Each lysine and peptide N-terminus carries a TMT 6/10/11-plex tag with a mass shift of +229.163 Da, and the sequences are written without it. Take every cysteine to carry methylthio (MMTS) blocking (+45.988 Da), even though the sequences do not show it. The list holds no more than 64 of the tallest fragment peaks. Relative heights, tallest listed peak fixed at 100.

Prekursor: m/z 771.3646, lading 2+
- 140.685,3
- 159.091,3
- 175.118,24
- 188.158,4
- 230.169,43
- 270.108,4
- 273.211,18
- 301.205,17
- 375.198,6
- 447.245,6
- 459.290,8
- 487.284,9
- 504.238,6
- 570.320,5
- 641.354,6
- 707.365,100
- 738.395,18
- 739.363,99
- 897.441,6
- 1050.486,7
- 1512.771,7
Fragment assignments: 175.118 y1, 375.198 y3, 504.238 y4, 301.205 b1, 487.284 b2, 570.320 b3-64, 641.354 b4-64, 273.211 a1, 459.290 a2, 739.363 p-64^2+, 159.091 W immonium, 230.169 intact tag
Rank 1: AWM[Oxidation]AVM[Oxidation]SEAER
Estimated confidence: high
Competing matches: nothing close
Modified residues: oxidation on M3 and oxidation on M6 | Molecular formula: C62[13C]4H105N16[15N]O21S2 | Calculated monoisotopic mass: 1540.7217 Da | Intensity explained: 62% | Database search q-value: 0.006 | From protein: Protein kinase C and casein kinase substrate in neurons 2 protein (Pacsin2, Q9QY17) | Protein positions: 82-92 | Observed mass: 1540.715 Da

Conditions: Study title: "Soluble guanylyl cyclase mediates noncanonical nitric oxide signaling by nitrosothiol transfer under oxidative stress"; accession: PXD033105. The study covers Mus musculus and Rattus norvegicus. Digestion of the proteins employed trypsin. Mass spectrometer: Q Exactive HF.